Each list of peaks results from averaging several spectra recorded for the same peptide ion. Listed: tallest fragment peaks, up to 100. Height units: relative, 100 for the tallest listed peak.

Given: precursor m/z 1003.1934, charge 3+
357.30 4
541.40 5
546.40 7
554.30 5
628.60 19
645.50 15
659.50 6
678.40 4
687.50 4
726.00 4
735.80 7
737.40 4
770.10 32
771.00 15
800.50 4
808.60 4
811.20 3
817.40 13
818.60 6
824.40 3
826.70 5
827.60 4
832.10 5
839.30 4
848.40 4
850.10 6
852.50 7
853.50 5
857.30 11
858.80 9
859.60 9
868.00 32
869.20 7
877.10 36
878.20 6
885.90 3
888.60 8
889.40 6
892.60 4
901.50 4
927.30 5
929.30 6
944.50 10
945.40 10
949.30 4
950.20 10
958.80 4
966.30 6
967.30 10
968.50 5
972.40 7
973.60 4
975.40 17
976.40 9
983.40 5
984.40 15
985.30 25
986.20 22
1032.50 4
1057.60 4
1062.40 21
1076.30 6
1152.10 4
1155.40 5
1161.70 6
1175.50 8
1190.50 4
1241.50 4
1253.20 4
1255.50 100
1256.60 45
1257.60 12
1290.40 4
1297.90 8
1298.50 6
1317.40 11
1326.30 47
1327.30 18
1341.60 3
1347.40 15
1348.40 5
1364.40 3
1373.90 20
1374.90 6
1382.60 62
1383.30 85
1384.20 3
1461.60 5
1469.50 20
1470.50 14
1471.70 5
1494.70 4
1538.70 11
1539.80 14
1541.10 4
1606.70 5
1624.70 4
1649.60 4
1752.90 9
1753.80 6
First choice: DSTTVNDPVKPTTLPSVPDVSGLC(+57.02)IGIPK
Conf.: 0.99
Alternatives: none in contention
Molecular formula: C131H219N33O45S | Backbone bonds with an ion: 8 of 28 | Protein match: Glutamyl-tRNA(Gln) amidotransferase subunit A, mitochondrial (Qrsl1, Q5FWT5) | Protein positions: 251-279
Annotation: y3 357.30 | b12^2 or y12^2 628.60 | y15^2 770.10 | y7 800.50 | y16-H2O^2 817.40 | y8 857.30 | b17-H2O^2 or y17-H2O^2 868.00 | y17^2 or b17^2 877.10 | b9 929.30 | y9 944.50 | b20^2 1032.50 | y12 or b12 1255.50 | b25^2 1297.90 | b26-H2O^2 or b26-NH3^2 1317.40 | b26^2 1326.30 | b27^2 1382.60 | b14 1469.50 | b14 isotope 1470.50 | y15 1538.70 | y17 or b17 1752.90

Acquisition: The sample was taken from Rattus norvegicus. The method of fragmentation was CID. Fragment m/z values are accurate only to about 0.5.